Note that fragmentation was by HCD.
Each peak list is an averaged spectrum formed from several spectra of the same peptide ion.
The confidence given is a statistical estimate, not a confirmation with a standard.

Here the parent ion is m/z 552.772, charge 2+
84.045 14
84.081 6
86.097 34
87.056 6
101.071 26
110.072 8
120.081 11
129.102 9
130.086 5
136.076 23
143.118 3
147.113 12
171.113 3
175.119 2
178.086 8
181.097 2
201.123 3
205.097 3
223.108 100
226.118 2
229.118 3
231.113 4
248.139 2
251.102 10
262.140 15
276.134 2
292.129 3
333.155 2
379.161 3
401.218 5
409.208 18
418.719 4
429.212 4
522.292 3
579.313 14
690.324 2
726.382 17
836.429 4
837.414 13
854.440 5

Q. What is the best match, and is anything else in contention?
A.
#1 SYQFGLFDK | confident

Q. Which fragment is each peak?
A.
Imm-Q-NH3: 84.045
Imm-K-NH3: 84.081
Imm-L/I: 86.097
Imm-Q: 101.071
Imm-F: 120.081
y1-H2O: 129.102
y1-NH3: 130.086
Imm-Y: 136.076
int GL-CO: 143.118
y1: 147.113
int GL: 171.113
int FG: 205.097
a2: 223.108
int QF-CO: 248.139
b2: 251.102
y2: 262.140
int QF: 276.134
int YQ: 292.129
int QFG: 333.155
b3: 379.161
y3: 409.208
y7-H2O 2+: 418.719
y4: 522.292
y5: 579.313
y6: 726.382
y7-H2O: 836.429
y7-NH3: 837.414
y7: 854.440

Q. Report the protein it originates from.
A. Sigma factor-binding protein Crl (crl, P24251), residues 70 to 78.